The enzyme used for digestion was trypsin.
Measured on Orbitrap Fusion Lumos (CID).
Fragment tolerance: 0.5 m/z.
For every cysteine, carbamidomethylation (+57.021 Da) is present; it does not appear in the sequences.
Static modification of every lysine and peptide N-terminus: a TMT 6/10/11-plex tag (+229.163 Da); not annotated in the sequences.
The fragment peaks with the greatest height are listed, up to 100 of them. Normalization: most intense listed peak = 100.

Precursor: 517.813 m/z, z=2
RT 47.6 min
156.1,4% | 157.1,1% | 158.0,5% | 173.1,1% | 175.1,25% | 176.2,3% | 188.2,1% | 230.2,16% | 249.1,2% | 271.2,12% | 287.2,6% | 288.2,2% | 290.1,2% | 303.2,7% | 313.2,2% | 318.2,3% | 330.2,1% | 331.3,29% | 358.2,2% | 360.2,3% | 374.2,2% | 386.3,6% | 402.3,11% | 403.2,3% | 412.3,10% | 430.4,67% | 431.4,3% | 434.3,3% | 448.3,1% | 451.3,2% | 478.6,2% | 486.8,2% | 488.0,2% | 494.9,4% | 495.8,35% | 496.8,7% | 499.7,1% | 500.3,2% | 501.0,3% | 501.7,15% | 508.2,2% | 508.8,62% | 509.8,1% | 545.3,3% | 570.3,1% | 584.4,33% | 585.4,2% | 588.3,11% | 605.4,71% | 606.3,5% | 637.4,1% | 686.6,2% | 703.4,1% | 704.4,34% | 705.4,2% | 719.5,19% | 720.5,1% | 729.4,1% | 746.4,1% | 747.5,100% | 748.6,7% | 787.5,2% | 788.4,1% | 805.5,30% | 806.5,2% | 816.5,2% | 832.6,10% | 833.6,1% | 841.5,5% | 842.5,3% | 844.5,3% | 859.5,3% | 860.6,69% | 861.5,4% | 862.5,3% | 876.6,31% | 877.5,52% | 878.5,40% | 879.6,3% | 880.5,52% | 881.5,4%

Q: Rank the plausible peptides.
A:
* TVPGYLR: firm

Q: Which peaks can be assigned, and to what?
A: y1 +R 175.1, y2 +L 288.2, y5 +PGY 605.4, y6 +V 704.4, b1 +T 331.3, b2 +V 430.4, b4 +PG 584.4, b5 +Y 747.5, b6 +L 860.6, y1-NH3 158.0, y2-NH3 271.2, y3-NH3 434.3, y5-NH3 588.3, b2-H2O 412.3, a2 402.3, a5 719.5, a6 832.6, precursor-H2O^2 508.8, b2 iso1 431.4, b4 iso1 585.4, y5 iso1 606.3, y6 iso1 705.4, b5 iso1 748.6, b6 iso1 861.5

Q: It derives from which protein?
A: Multivesicular body subunit 12A (MVB12A, Q96EY5), residues 130 to 136.

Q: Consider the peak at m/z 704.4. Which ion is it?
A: For m/z 704.4, the assignment is y6: the last 6 residues (VPGYLR), charge 1+.